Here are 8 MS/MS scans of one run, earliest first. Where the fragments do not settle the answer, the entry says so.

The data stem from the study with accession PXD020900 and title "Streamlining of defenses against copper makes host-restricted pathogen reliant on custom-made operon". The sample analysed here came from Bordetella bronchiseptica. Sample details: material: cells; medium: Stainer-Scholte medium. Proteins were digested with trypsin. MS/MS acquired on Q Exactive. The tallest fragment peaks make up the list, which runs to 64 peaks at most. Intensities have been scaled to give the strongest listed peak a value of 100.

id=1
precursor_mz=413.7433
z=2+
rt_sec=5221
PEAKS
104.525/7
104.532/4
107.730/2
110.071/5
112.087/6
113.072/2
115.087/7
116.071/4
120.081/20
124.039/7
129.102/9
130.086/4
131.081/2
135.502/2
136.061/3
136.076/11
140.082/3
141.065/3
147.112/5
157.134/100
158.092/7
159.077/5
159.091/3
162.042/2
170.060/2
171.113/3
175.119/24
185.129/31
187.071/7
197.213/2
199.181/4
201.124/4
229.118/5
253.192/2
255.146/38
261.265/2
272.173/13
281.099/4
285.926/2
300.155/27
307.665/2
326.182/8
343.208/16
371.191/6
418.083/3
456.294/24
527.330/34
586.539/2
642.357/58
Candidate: ALDALAPR (prob. 0.99)
Modified residues: none | Molecular formula: C36H63N11O11 | Precursor neutral mass: 825.472 Da
Matched peaks:
112.087  imm R-NH3
157.134  a2
158.092  y1-NH3
159.077  int(DA-CO)
175.119  y1
185.129  b2
187.071  int(DA)
201.124  int(LD-CO)
229.118  int(LD)
255.146  y2-NH3
272.173  y2
300.155  b3
326.182  y3-NH3
343.208  y3
371.191  b4
456.294  y4
527.330  y5
642.357  y6

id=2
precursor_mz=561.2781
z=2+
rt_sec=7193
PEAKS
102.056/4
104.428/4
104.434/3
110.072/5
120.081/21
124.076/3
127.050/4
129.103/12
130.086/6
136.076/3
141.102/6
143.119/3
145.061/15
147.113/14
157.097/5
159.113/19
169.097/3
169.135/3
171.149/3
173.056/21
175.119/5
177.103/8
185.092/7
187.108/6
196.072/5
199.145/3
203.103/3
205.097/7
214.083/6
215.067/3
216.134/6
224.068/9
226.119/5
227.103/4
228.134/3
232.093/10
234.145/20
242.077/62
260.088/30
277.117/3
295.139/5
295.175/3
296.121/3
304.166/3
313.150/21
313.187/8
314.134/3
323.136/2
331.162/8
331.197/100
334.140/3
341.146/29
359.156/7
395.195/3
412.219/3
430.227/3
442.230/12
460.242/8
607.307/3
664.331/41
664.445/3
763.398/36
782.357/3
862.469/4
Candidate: N[Deamidated]GSVVGFEPSK (prob. 0.99)
Modified residues: deamidation on N1 | Molecular formula: C49H76N12O18 | Precursor neutral mass: 1120.542 Da
Matched peaks:
102.056  imm E
120.081  imm F
129.103  y1-H2O
130.086  y1-NH3
145.061  a2
147.113  y1
157.097  int(VG)
159.113  int(SV-CO)
169.097  int(SV-H2O)
171.149  int(VV-CO)
173.056  b2
177.103  int(GF-CO)
185.092  int(PS)
187.108  int(SV)
199.145  int(VV)
205.097  int(GF)
216.134  y2-H2O
227.103  int(EP)
232.093  a3
234.145  y2
242.077  b3-H2O
260.088  b3
277.117  int(FE)
304.166  int(VGF)
313.187  y3-H2O
314.134  int(EPS)
331.162  a4
331.197  y3
334.140  int(GFE)
341.146  b4-H2O
359.156  b4
442.230  y4-H2O
460.242  y4
607.307  y5
664.331  y6
763.398  y7
862.469  y8

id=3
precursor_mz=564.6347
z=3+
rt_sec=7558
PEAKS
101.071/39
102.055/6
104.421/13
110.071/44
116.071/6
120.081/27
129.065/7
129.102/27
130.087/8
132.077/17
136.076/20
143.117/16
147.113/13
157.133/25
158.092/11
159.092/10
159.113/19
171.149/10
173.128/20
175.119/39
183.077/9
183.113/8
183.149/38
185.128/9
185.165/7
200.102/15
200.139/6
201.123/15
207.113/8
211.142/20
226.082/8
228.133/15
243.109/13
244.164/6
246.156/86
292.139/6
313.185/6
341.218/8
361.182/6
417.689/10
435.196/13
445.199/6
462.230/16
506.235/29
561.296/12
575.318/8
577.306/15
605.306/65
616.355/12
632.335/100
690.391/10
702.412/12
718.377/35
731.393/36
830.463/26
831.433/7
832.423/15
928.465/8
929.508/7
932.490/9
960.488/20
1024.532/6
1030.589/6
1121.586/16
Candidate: RYDAVINQVGITDAR selected as M+1 (prob. 0.99)
Modified residues: none | Molecular formula: C72H119N23O24 | Precursor neutral mass: 1690.882 Da (M+1 peak)
Matched peaks:
101.071  imm Q
136.076  imm Y
158.092  y1-NH3
175.119  y1
200.139  int(IN-CO)
228.133  int(IN)
243.109  int(NQ)
246.156  y2
361.182  y3
435.196  b3
445.199  y4-NH3
462.230  y4
506.235  b4
575.318  y5
577.306  a5
605.306  b5
632.335  y6
832.423  b7
932.490  a8
960.488  b8

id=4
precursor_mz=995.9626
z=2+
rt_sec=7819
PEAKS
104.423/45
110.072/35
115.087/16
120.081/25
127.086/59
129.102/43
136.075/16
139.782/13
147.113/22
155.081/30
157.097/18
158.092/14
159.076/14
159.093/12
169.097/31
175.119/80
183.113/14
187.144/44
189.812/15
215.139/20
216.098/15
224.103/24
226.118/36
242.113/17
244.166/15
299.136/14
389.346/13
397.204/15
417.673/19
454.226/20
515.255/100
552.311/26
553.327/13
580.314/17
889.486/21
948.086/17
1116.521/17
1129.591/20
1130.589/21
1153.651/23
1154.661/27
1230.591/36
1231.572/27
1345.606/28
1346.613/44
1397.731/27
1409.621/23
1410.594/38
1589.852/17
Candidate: GPSGPAIDSGVM[Oxidation]QNFPQDR selected as M+2 (prob. 0.60); or GPSGPAIDSGVM[Oxidation]QN[Deamidated]FPQDR selected as M+1 (prob. 0.05)
The extra dalton could be deamidation or an isotope peak.
Precursor neutral mass: 1989.911 Da (M+2 peak)
Matched peaks, taking the likeliest candidate:
120.081  imm F
127.086  a2
155.081  b2
158.092  y1-NH3
175.119  y1
224.103  b3-H2O
226.118  int(GPA)
242.113  b3
299.136  b4
515.255  y4
552.311  a7
580.314  b7
1230.591  y11-CH4SO
1345.606  y12-CH4SO
1346.613  y12-CH4SO 13C
1409.621  y12

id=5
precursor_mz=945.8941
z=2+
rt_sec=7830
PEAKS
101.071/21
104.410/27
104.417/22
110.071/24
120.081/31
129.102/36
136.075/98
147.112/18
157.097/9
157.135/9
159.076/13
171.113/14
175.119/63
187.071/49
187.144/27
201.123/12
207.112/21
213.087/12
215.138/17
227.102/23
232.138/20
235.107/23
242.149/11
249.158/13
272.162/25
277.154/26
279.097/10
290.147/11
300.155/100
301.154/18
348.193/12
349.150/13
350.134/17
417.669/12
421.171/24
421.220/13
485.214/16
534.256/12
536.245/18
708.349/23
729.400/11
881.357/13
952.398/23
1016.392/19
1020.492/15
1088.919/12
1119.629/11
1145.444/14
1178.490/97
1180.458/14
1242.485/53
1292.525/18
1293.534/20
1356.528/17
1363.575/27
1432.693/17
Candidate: DAIYANPEATEDDYM[Oxidation]R selected as M+1 (prob. 0.99)
Modified residues: oxidation on M15 | Molecular formula: C79H116N20O32S | Precursor neutral mass: 1889.774 Da (M+1 peak)
Matched peaks:
136.075  imm Y
159.076  a2
175.119  y1
187.071  b2
272.162  a3
300.155  b3
348.193  int(AIY)
349.150  int(YAN)
421.220  y3-CH4SO
485.214  y3
534.256  b5
536.245  y4-CH4SO
881.357  y7-CH4SO
952.398  y8-CH4SO
1016.392  y8
1145.444  y9
1178.490  y10-CH4SO
1242.485  y10
1356.528  y11
1363.575  y12-CH4SO

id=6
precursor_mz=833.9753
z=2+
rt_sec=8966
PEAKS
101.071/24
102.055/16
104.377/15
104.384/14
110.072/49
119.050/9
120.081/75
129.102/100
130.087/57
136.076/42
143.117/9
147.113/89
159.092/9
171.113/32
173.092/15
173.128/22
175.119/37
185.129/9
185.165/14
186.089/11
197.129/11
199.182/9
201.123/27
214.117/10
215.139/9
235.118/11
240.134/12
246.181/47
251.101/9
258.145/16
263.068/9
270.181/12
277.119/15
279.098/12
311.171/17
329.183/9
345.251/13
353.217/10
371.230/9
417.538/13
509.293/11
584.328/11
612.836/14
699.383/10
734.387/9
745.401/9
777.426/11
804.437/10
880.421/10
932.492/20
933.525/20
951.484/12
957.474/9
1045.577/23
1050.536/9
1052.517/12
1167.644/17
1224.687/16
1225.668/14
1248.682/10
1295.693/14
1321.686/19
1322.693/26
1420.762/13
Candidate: IGVTAGPHAQIFEVVK selected as M+1 (prob. 0.99)
Modified residues: none | Molecular formula: C77H124N20O21 | Precursor neutral mass: 1665.936 Da (M+1 peak)
Matched peaks:
101.071  imm Q
102.055  imm E
110.072  imm H
120.081  imm F
129.102  y1-H2O
130.087  y1-NH3
143.117  a2
147.113  y1
171.113  b2
173.092  int(TA)
173.128  int(VT-CO)
201.123  int(VT)
235.118  int(PH)
240.134  int(GVT-H2O)
246.181  y2
258.145  int(GVT)
270.181  b3
277.119  int(FE)
329.183  int(GVTA)
345.251  y3
353.217  b4-H2O
371.230  b4
584.328  y10++
612.836  y11++
804.437  b9
932.492  b10
933.525  y8
1045.577  b11
1167.644  y10
1224.687  y11
1295.693  y12
1321.686  b13
1322.693  b13 13C
1420.762  b14

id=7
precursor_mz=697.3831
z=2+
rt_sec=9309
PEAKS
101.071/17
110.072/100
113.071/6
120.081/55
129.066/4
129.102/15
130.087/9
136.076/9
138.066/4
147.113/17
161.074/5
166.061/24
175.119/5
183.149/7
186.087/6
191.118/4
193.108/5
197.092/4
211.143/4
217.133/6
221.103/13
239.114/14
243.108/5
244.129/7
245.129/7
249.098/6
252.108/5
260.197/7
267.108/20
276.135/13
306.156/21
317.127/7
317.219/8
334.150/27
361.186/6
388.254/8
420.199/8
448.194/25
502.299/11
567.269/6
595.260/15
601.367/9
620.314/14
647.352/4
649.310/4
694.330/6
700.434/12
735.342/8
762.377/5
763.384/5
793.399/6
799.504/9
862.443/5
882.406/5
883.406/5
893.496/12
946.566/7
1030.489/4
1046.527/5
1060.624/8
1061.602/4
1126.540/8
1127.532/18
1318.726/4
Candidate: VD[Dehydrated]HNFVVVNAGLK (prob. 0.85)
Modified residues: dehydration on D2 | Molecular formula: C64H100N18O17 | Precursor neutral mass: 1392.752 Da
Matched peaks:
101.071  int(AG-CO)
110.072  imm H
120.081  imm F
129.066  int(AG)
129.102  y1-H2O
130.087  y1-NH3
147.113  y1
186.087  int(NA)
197.092  b2
243.108  int(NAG)
252.108  int(HN)
260.197  y2
306.156  a3
317.219  y3
334.150  b3
361.186  int(NFV)
388.254  y4
420.199  a4
448.194  b4
502.299  y5
567.269  a5
595.260  b5
601.367  y6
694.330  b6
700.434  y7
793.399  b7
799.504  y8
946.566  y9
1060.624  y10

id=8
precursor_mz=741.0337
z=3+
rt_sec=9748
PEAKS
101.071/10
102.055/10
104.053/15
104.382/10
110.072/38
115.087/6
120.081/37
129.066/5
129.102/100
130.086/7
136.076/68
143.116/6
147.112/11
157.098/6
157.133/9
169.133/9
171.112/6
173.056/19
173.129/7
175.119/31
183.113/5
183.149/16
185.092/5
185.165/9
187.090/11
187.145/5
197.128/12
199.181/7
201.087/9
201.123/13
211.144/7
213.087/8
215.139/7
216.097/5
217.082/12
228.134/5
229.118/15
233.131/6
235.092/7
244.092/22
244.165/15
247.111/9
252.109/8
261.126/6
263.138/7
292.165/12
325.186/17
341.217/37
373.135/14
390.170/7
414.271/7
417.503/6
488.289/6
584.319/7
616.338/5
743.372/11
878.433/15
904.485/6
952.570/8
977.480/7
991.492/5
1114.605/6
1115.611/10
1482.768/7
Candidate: DGAEIGGHPLSGHIDFAAAVER selected as M+2 (prob. 0.85)
Modified residues: none | Molecular formula: C96H147N29O32 | Precursor neutral mass: 2220.079 Da (M+2 peak)
Matched peaks:
102.055  imm E
110.072  imm H
120.081  imm F
173.056  b2
175.119  y1
216.097  a3
228.134  int(IGG)
244.092  b3
252.109  int(GGH)
373.135  b4
616.338  y6
878.433  y8
1482.768  y14